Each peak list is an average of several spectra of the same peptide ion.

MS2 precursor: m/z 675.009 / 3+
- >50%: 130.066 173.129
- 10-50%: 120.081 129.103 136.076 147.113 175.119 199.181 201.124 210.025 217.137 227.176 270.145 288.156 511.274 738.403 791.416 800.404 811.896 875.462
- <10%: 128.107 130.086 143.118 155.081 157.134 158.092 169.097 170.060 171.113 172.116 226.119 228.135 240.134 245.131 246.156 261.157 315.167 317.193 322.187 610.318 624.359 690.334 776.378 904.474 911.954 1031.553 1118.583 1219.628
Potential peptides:
1. SISIATAC(+57.02)TSGVHNIGHAAR 99%
Modifications: carbamidomethylation on C8
Backbone bonds with an ion: 15 of 19
From protein: 3-oxoacyl-[acyl-carrier-protein] synthase 2 (fabF, P0AAI5)
Position in protein: 157-176
Protein's organism: Escherichia coli
What each peak is:
173.129 a2
201.124 b2
175.119 y1
270.145 b3-H2O
875.462 y8
511.274 y5
288.156 b3
811.896 y16++
738.403 y7
1118.583 y11
1031.553 y10
776.378 y15++
228.135 int(NI)
911.954 y18++
143.118 int(IG-CO)
246.156 y2
1219.628 y12
158.092 y1-NH3
624.359 y6
610.318 y12++
317.193 y3
171.113 int(IG)
690.334 y13++

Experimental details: Derived from Escherichia coli. Spectra were acquired by HCD fragmentation.